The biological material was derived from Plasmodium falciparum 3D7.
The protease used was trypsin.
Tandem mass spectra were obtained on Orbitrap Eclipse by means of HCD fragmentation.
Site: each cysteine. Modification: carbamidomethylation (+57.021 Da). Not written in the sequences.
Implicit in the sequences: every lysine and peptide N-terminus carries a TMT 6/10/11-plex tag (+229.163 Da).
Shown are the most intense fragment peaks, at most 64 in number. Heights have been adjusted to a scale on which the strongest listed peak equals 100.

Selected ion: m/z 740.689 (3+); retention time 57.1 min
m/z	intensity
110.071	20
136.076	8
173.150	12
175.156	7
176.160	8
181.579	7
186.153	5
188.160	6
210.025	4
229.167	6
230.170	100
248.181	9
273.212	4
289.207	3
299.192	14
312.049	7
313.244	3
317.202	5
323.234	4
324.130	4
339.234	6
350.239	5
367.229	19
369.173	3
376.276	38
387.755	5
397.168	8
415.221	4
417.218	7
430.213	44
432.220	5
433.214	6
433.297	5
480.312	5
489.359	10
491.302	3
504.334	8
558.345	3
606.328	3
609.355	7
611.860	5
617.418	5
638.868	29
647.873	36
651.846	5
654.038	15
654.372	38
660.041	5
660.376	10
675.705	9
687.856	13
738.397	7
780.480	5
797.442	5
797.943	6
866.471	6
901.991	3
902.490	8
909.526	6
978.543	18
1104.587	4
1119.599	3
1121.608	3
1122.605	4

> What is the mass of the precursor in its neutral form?
Neutral mass: 2219.045 Da; formula: (m/z − 1.00728) × 3.

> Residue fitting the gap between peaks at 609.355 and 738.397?
The separation is 129.042, consistent with glutamate (E) at residue mass 129.043.

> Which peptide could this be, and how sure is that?
HLEEIS[+79.9663]NM[+15.9949]S[+79.9663]ERIK
Estimated probability: 0.99
Competing matches: none

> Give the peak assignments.
cleaved tag 230.170
y1 376.276
Imm-H 110.071
b1 367.229
y2 489.359
b4 738.397
b3 609.355
a1 339.234
b2 480.312
y4++ 387.755
y3++ 323.234

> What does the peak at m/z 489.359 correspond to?
The ion at m/z 489.359 is y2, corresponding to the last 2 residues (IK), charge 1+.

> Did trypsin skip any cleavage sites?
Cleavage did not occur after R11; the total is 1.

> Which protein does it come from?
Vacuolar protein sorting-associated protein 46, putative (PF3D7_0906100, Q8I388), residues 180 to 192.